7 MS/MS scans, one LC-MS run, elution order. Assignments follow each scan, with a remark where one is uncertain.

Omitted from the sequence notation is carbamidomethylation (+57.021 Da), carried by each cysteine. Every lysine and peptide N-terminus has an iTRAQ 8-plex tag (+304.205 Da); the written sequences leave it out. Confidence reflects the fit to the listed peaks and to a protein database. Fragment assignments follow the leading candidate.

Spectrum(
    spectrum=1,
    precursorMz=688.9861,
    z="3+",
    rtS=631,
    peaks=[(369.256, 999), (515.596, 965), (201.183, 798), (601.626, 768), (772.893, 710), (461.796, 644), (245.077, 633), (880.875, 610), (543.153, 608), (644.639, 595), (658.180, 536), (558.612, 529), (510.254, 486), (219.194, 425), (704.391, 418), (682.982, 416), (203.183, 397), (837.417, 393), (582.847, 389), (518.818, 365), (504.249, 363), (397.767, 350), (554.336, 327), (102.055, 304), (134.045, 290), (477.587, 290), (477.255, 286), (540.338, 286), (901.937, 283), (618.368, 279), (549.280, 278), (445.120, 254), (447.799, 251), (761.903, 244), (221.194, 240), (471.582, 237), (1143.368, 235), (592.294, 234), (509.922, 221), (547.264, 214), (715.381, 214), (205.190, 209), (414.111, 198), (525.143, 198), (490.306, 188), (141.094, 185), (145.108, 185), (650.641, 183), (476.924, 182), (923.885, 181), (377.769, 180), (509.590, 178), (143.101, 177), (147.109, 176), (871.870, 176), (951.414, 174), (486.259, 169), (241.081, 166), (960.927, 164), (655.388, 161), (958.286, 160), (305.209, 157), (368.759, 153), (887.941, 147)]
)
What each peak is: imm. E at 102.055 | y(1) at 134.045 | y(2)-H2O at 245.077 | intact tag at 305.209 | b(1)^2+ at 369.256 | b(2)^2+ at 397.767 | b(3)^2+ at 461.796 | b(4)^2+ at 490.306 | b(5)^2+ at 518.818 | y(4)-H2O at 525.143 | y(4) at 543.153 | b(6)^2+ at 554.336 | b(7)^2+ at 582.847 | b(8)^2+ at 618.368 | y(5) at 658.180 | prec-H2O^3+ at 682.982 | b(10)^2+ at 704.391 | b(11)^2+ at 761.903 | b(12)^2+ at 837.417 | b(13)^2+ at 901.937 | y(9) at 958.286 | y(12) at 1143.368
Putative peptide: KGQGGAGAGDDEEED plus a sodium ion in place of a proton (+21.982 Da), site not determined 90%

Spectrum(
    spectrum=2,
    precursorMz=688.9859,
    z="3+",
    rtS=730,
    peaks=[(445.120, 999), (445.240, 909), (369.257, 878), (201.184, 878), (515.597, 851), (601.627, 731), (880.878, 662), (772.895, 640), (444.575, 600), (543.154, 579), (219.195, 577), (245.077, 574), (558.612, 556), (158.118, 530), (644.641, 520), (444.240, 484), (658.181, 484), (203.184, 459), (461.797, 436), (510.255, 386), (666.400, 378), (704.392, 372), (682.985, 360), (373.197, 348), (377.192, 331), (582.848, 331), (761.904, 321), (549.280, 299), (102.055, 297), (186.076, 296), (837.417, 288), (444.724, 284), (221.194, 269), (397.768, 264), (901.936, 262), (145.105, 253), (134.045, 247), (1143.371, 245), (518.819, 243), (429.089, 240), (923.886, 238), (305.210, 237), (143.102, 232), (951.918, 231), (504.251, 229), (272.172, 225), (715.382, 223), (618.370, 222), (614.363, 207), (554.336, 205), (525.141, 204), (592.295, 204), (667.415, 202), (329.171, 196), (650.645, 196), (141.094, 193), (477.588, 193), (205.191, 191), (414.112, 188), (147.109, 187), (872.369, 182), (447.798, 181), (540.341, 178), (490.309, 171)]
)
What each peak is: imm. E at 102.055 | y(1) at 134.045 | y(2)-H2O at 245.077 | intact tag at 305.210 | b(1)^2+ at 369.257 | b(2)^2+ at 397.768 | y(3) at 414.112 | b(3)^2+ at 461.797 | b(4)^2+ at 490.309 | b(5)^2+ at 518.819 | y(4)-H2O at 525.141 | y(4) at 543.154 | b(6)^2+ at 554.336 | b(7)^2+ at 582.848 | b(8)^2+ at 618.370 | y(5) at 658.181 | prec-H2O^3+ at 682.985 | b(10)^2+ at 704.392 | b(11)^2+ at 761.904 | b(13)^2+ at 901.936 | y(12) at 1143.371
Putative peptide: KGQGGAGAGDDEEED with a sodium ion in place of a proton (+21.982 Da); the site is not settled 90%

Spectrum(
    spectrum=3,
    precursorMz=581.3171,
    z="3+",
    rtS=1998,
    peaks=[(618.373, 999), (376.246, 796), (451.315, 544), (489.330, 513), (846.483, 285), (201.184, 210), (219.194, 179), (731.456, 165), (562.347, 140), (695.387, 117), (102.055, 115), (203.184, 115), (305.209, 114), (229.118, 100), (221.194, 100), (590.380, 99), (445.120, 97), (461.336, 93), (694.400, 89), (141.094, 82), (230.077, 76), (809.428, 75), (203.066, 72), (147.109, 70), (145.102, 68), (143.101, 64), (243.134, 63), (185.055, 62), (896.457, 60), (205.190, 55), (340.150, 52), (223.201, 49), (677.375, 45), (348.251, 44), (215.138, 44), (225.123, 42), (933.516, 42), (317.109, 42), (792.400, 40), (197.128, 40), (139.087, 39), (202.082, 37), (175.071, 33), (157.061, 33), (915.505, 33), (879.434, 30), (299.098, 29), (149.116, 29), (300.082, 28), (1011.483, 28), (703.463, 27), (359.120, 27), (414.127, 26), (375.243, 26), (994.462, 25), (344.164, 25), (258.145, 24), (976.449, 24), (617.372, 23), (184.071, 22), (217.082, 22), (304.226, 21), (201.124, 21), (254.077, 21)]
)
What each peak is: imm. E at 102.055 | int DS-CO at 175.071 | int DS-H2O at 185.055 | int LD-CO at 201.124 | int N[+0.9840]N-CO at 202.082 | int DS at 203.066 | int LE-CO at 215.138 | int LE-H2O at 225.123 | int LD at 229.118 | int N[+0.9840]N at 230.077 | int LE at 243.134 | int SN[+0.9840]N-H2O at 299.098 | intact tag at 305.209 | int SN[+0.9840]N at 317.109 | a(1) at 348.251 | int N[+0.9840]NE at 359.120 | b(1) at 376.246 | y(1) at 451.315 | a(2) at 461.336 | b(2) at 489.330 | y(2)-H2O at 562.347 | a(3) at 590.380 | b(3) at 618.373 | y(3)-NH3 at 677.375 | y(3) at 694.400 | a(4) at 703.463 | b(4) at 731.456 | y(4)-NH3 at 792.400 | y(4) at 809.428 | b(5) at 846.483 | y(5)-NH3 at 879.434 | y(5) at 896.457 | b(6)-H2O at 915.505 | b(6) at 933.516 | y(6)-NH3 at 994.462 | y(6) at 1011.483
Putative peptide: ALELDSN[+0.9840]NEK 55%; ALELDSNN[+0.9840]EK 40%

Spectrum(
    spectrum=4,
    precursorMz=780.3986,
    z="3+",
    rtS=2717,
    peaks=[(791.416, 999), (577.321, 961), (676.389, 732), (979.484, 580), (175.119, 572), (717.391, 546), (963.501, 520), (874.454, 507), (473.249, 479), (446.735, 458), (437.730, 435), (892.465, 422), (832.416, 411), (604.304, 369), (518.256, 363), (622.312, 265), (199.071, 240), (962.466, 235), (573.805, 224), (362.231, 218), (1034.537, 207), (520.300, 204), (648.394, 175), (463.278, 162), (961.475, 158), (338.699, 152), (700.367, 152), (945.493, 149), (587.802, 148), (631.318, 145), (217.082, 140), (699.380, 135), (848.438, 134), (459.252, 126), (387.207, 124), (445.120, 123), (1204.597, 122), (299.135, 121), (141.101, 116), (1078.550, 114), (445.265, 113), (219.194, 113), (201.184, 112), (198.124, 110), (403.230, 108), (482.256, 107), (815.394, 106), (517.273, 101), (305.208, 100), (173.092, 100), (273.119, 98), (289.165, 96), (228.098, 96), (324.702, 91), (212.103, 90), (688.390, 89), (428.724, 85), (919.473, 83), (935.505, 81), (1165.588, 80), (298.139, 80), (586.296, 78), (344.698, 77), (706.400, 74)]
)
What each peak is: int TA at 173.092 | y(1) at 175.119 | int DT-H2O at 199.071 | int AT[-18.0106]G at 212.103 | int DT at 217.082 | int T[-18.0106]GS at 228.098 | y(2)-NH3 at 273.119 | int AT[-18.0106]GS at 299.135 | intact tag at 305.208 | b(1) at 362.231 | y(3) at 403.230 | b(2)-H2O at 445.265 | b(2) at 463.278 | y(4) at 517.273 | b(3) at 520.300 | b(4) at 577.321 | y(5)-H2O at 586.296 | y(5) at 604.304 | a(5) at 648.394 | b(5) at 676.389 | y(6)-H2O at 699.380 | y(6)-NH3 at 700.367 | y(6) at 717.391 | b(6) at 791.416 | y(7)-NH3 at 815.394 | y(7) at 832.416 | b(7)-H2O at 874.454 | b(7) at 892.465 | a(8) at 935.505 | b(8)-H2O at 945.493 | y(8)-H2O at 961.475 | y(8)-NH3 at 962.466 | b(8) at 963.501 | y(8) at 979.484 | b(9) at 1034.537 | y(9) at 1078.550 | y(10) at 1165.588 | y(11)-H2O at 1204.597
Putative peptide: GTGGVDTAAT[-18.0106]GSVFDISNLDR 55%; GTGGVDTAATGS[-18.0106]VFDISNLDR 25%

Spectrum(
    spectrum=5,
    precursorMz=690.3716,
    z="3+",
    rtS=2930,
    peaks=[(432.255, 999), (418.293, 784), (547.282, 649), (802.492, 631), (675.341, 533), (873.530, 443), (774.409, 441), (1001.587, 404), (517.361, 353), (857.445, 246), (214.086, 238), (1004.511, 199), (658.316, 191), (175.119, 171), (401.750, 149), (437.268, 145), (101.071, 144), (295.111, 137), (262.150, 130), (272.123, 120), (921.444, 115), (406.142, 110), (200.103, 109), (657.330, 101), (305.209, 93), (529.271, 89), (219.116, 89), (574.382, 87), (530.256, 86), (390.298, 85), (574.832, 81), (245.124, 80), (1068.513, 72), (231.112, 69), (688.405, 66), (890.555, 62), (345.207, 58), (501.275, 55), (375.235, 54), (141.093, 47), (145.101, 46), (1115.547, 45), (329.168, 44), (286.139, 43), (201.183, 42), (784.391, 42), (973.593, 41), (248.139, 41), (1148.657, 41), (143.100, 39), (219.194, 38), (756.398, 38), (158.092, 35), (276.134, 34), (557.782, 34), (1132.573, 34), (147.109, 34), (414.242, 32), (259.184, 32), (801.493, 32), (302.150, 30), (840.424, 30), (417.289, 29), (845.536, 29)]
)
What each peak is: imm. Q at 101.071 | y(1)-NH3 at 158.092 | y(1) at 175.119 | int AQ at 200.103 | y(2)-NH3 at 245.124 | int QF-CO at 248.139 | y(2) at 262.150 | int VGD at 272.123 | int QF at 276.134 | int GDL at 286.139 | int FM[+15.9949] at 295.111 | intact tag at 305.209 | y(6)-H2O^2+ at 329.168 | y(3) at 375.235 | a(1) at 390.298 | y(4)-H2O at 414.242 | b(1) at 418.293 | y(4) at 432.255 | b(2) at 517.361 | y(5)-H2O at 529.271 | y(5)-NH3 at 530.256 | y(5) at 547.282 | b(3) at 574.382 | y(6)-H2O at 657.330 | y(6)-NH3 at 658.316 | y(6) at 675.341 | y(7)-H2O at 756.398 | y(7) at 774.409 | b(5) at 802.492 | a(6) at 845.536 | y(8)-CH4SO at 857.445 | b(6) at 873.530 | y(8) at 921.444 | a(7) at 973.593 | b(7) at 1001.587 | y(9)-CH4SO at 1004.511 | y(9) at 1068.513 | y(10)-CH4SO at 1132.573 | b(8) at 1148.657
Putative peptide: IVGDLAQFM[+15.9949]VQN[+0.9840]GLSR 99%
Formula: C83[13C]7H149N24[15N]O28S; Intensity explained: 83%

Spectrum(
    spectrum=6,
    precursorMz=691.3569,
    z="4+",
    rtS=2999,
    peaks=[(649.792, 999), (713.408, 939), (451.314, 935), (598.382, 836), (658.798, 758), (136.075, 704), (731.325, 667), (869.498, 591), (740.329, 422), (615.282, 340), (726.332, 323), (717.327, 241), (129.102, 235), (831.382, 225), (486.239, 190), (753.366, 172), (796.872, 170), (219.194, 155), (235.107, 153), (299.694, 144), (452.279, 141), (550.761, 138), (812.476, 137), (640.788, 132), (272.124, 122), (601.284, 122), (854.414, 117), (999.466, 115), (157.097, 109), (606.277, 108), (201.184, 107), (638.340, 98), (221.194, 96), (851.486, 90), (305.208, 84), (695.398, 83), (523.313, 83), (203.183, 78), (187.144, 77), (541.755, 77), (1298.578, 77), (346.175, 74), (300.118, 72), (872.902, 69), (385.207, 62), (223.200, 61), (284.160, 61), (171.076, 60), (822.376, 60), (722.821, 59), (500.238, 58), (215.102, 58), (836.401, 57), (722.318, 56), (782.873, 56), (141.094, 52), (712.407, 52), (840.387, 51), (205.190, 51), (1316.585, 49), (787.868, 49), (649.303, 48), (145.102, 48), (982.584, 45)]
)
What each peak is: no assignments
Putative peptide: no reliable match

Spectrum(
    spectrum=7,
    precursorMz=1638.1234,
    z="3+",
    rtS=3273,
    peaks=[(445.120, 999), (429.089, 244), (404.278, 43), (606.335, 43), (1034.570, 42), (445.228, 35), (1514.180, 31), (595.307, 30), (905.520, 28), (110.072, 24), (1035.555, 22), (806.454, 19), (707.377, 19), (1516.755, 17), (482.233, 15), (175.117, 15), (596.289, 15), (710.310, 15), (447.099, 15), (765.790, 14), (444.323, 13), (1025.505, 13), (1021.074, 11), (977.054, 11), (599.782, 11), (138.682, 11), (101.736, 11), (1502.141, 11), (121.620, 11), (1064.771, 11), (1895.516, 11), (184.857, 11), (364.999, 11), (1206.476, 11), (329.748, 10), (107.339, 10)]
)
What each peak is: imm. H at 110.072 | y(1) at 175.117 | b(1) at 404.278 | y(3) at 482.233 | y(4) at 595.307 | b(3) at 606.335 | b(4) at 707.377 | y(5) at 710.310 | b(5) at 806.454 | b(6) at 905.520 | b(7) at 1034.570 | y(19)^2+ at 1206.476
Putative peptide: VSDTVVEPYNATLSIHQLVENTDETYCIDNEALYDICFR with an M+1 precursor 75%

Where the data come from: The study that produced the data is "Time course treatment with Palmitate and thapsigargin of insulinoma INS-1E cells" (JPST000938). Taxonomy: Rattus rattus. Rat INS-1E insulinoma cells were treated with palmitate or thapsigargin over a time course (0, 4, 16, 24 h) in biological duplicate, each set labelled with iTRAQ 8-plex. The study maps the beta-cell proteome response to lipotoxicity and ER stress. The sample: material: INS-1E insulinoma cells; strain: INS-1E. The proteins were cleaved with trypsin. Precursors were fragmented using HCD; instrument: LTQ Orbitrap Velos.